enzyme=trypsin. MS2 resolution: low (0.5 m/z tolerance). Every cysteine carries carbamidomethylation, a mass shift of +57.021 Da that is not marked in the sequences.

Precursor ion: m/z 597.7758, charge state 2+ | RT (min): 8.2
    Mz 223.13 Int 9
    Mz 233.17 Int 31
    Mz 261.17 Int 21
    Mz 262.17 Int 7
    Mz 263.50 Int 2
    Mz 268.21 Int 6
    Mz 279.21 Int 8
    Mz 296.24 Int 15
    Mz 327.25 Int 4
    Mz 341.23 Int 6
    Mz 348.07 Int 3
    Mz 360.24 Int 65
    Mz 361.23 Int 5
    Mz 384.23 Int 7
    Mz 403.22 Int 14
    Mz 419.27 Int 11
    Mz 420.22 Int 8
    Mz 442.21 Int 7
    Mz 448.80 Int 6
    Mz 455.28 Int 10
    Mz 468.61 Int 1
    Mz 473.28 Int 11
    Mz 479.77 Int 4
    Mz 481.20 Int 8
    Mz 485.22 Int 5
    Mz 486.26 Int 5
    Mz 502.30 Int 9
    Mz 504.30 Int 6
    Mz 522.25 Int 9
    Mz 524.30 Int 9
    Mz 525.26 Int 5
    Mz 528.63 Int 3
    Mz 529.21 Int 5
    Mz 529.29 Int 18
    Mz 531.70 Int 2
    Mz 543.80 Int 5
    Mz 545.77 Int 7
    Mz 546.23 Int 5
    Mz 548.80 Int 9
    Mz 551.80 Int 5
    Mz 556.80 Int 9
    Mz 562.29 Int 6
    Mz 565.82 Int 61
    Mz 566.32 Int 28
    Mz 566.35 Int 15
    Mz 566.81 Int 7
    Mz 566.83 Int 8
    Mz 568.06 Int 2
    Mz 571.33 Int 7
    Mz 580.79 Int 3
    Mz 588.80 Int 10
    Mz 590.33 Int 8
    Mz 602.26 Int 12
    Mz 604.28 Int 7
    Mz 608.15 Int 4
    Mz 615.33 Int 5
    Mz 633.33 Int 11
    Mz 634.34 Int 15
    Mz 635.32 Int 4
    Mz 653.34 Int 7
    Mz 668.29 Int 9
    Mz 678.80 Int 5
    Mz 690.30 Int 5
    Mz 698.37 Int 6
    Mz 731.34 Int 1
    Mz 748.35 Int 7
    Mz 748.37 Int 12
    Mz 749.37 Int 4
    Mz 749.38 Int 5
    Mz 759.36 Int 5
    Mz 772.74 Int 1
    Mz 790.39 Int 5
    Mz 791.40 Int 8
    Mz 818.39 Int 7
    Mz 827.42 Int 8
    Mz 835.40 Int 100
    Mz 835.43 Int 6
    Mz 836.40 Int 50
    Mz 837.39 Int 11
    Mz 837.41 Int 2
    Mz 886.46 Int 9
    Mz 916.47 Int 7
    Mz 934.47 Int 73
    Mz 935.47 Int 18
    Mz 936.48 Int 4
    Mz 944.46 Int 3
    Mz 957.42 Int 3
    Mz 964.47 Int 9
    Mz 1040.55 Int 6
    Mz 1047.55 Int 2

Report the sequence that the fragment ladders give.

With a charge of 2+, the precursor at m/z 597.7758 amounts to 1193.537 Da as a neutral molecule.

Start at 19.018 (water plus a proton) and follow the y series from the C-terminus:
y 341.23: +322.21 = an unread stretch
y 504.30: +163.07 = Y
y 633.33: +129.03 = E
y 748.37: +115.04 = D
y 835.40: +87.03 = S
y 934.47: +99.07 = V
y 1047.55: +113.08 = L/I
Beyond the last y ion, up to the whole peptide (MH+): 146.99 = a gap consistent with F, or M(+15.99)

b series, reading in from the N-terminus, initial value a proton (1.007):
b2 261.17: +260.16 = tentatively E + M, or F + L/I, or L/I + M(+15.99), or P + Y, order unknown
b3 360.24: +99.07 = V
b5 562.29: +202.05 = tentatively A + M, or D + S, or T + T, order unknown

That gives {146.99}LVSDEY{322.21}; these steps do not settle the rest. L = Leu or Ile.

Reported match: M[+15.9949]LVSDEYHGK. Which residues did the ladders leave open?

146.99 Da is M[+15.9949], whose residues add up to 147.035.
322.21 Da is HGK, whose residues add up to 322.175.
Total: 1193.539 Da calculated, 1193.537 Da from the precursor.

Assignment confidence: 99%
Interpreted peaks: 341.23 is y3 | 504.30 is y4 | 633.33 is y5 | 748.37 is y6 | 835.40 is y7 | 934.47 is y8 | 1047.55 is y9 | 524.30 is y9(2+) | 261.17 is b2 | 360.24 is b3 | 562.29 is b5 | 615.33 is y5-18 | 731.34 is y6-17 | 818.39 is y7-17 | 916.47 is y8-18 | 233.17 is a2 | 419.27 is a4 | 588.80 is precursor-18(2+) | 361.23 is b3 13C | 749.37 is y6 13C | 935.47 is y8 13C